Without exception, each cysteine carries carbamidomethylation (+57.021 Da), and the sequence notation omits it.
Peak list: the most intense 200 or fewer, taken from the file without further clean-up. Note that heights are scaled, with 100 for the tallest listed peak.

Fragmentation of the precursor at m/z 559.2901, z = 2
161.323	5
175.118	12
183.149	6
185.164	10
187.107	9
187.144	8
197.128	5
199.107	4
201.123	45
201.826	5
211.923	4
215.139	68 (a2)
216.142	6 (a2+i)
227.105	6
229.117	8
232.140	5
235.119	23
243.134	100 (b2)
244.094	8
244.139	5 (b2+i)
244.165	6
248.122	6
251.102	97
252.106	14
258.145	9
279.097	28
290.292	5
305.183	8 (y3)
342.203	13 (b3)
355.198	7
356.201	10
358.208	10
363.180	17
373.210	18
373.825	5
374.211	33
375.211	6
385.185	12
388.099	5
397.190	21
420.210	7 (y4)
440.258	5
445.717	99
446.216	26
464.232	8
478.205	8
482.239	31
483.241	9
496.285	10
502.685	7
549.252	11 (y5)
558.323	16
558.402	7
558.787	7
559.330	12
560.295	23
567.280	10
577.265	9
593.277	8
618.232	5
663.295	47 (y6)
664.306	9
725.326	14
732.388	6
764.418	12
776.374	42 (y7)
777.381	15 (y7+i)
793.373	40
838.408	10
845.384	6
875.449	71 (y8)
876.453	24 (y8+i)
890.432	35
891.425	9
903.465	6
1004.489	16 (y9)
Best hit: LEVINEDASK
Posterior probability: 0.99
Theoretical neutral mass: 1116.5663 Da
Error: -0.6 ppm
Share of listed intensity explained: 32%
Bonds covered: 7 of 9
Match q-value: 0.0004

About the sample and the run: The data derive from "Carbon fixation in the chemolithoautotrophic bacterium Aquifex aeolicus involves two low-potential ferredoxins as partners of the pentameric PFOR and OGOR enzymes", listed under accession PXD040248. Derived from Aquifex aeolicus. Sample details: strain: VF5; material: cells; medium: SME mineral medium with thiosulfate under H2/CO2; time: late exponential phase; extract: total protein extract (5% SDS), S-Trap digestion. Digestion: trypsin. Recorded with HCD fragmentation (instrument: Q Exactive).